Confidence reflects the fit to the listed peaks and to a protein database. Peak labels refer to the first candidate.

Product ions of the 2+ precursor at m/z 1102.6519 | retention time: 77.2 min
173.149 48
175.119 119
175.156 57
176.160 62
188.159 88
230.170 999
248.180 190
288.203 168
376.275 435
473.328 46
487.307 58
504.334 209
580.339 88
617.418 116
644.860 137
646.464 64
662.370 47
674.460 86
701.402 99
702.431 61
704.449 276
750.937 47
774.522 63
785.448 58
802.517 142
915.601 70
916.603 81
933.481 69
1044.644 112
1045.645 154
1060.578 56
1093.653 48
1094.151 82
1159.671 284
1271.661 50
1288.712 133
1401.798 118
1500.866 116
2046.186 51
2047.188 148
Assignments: y1 +K(tmt) 376.28, y2 +Q 504.33, y3 +L 617.42, y4 +S 704.45, y6 +LV 916.60, y7 +E 1045.65, b2 +(tmt)-SK(tmt) 674.46, b3 +Q 802.52, b4 +L 915.60, b5 +E 1044.64, b6 +D 1159.67, b6++ 580.34, b7 +E 1288.71, b7++ 644.86, b8 +L 1401.80, b8++ 701.40, b9 +V 1500.87, b9++ 750.94, y2-NH3 487.31, b10-H2O++ 785.45, a2 646.46, a3 774.52, precursor-H2O++ 1093.65, precursor-NH3++ 1094.15, intact tag 230.17
Peptide call: (tmt)-SK(tmt)QLEDELVSLQK(tmt)
Chance of being right: 99%
Runners-up: none close
Modifications: a TMT 6/10/11-plex tag on the N-terminus, a TMT 6/10/11-plex tag on K2 and a TMT 6/10/11-plex tag on K13 | Calculated mass: 2203.3032 Da | Precursor error: -6.3 ppm | Matched intensity: 76% | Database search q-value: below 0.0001 | Protein match: Tropomyosin 1 (TPM1, A0A3Q2HJ46) | Species: Equus caballus | Precursor neutral mass: 2203.289 Da | Stretches of unproven order: S1-K2

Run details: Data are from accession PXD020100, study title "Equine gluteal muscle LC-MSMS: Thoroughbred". The sample is from Equus caballus. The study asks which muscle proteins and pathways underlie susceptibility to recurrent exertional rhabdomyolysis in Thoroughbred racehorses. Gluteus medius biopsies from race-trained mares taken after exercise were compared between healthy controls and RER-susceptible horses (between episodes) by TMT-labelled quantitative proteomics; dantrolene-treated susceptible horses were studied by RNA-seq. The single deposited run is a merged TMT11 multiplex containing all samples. The sample was digested using trypsin. The experiment used Q Exactive HF as its mass spectrometer.